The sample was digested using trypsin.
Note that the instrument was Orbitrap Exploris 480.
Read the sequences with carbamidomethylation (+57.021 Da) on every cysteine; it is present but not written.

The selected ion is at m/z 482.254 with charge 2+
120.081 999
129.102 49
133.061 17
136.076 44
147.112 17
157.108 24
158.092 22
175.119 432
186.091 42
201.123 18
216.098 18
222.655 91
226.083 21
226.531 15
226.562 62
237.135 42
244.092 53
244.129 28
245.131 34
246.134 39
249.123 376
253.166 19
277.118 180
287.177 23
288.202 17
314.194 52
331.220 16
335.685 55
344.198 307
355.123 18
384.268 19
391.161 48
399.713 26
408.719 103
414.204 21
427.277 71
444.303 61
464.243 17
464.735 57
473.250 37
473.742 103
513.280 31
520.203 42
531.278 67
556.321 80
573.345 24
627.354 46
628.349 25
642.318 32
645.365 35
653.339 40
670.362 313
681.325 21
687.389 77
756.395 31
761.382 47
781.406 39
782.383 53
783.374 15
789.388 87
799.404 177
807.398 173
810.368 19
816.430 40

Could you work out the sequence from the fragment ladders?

With a charge of 2+, the precursor at m/z 482.254 amounts to 962.493 Da as a neutral molecule.

y series, C-terminal end first, starting from the mass of water plus a proton (19.018):
y1 175.119: +156.101 = R
y2 331.220: +156.101 = R
y3 444.303: +113.083 = L/I
y4 573.345: +129.042 = E
y5 687.389: +114.044 = N
y6 816.430: +129.041 = E
Remaining mass between the last y ion and MH+: 147.07 = F

b ions in order from the N-terminus, measured from a proton (1.007):
b2 277.118: +276.111 = a gap that may be E + F (this step gives no order)
b3 391.161: +114.043 = N
b4 520.203: +129.042 = E
b6 789.388: +269.185 = a gap that may be L/I + R (this step gives no order)
Last b ion to MH+ minus water: 156.10 = R

The matched peptide reads FENEIRR and has a calculated mass of 962.493 Da. These steps cannot tell L from I.

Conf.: 99%
Interpreted peaks:
175.119  y1
331.220  y2
444.303  y3
573.345  y4
287.177  y4++
687.389  y5
344.198  y5++
816.430  y6
408.719  y6++
277.118  b2
391.161  b3
520.203  b4
789.388  b6
157.108  y1-H2O
158.092  y1-NH3
314.194  y2-NH3
427.277  y3-NH3
556.321  y4-NH3
670.362  y5-NH3
335.685  y5-NH3++
799.404  y6-NH3
399.713  y6-H2O++
249.123  a2
473.250  p-H2O++
473.742  p-NH3++
216.098  EN-CO internal
226.083  EN-H2O internal
244.092  EN internal
513.280  NEIR internal
120.081  imm F